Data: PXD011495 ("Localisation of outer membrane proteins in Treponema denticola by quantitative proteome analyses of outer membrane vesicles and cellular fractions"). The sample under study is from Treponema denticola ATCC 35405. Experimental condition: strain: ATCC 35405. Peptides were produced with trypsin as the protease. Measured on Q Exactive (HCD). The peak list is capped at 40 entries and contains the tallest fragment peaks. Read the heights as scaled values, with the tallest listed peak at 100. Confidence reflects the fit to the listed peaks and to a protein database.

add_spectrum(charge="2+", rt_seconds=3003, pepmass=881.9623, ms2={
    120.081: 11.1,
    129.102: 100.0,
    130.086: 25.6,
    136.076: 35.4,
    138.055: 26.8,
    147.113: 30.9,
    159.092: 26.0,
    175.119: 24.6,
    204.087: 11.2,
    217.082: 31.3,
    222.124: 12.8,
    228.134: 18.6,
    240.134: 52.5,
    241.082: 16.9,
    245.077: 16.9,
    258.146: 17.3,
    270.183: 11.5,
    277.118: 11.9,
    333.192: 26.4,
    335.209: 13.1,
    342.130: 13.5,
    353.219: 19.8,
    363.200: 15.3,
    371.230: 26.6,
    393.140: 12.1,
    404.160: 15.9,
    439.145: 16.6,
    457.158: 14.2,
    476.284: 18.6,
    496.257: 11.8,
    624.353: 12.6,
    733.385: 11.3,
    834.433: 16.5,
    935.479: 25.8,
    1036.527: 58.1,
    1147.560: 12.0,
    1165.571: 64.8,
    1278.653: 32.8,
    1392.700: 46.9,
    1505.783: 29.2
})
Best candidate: EKLNLETTTQEISTR
Probability correct: 99%
PTMs: none
Elemental formula: C73H127N21O29
Calculated mass: 1761.9109 Da
Bonds covered: 11 of 14
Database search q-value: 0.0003
Neutral mass: 1761.910 Da
Marked peaks: [(175.119, "y1"), (228.134, "int. LN"), (240.134, "b2-18"), (258.146, "b2"), (353.219, "b3-18"), (363.200, "y3"), (371.230, "b3"), (476.284, "y4"), (733.385, "y6"), (834.433, "y7"), (935.479, "y8"), (1036.527, "y9"), (1147.560, "y10-18"), (1165.571, "y10"), (1278.653, "y11"), (1392.700, "y12"), (1505.783, "y13")]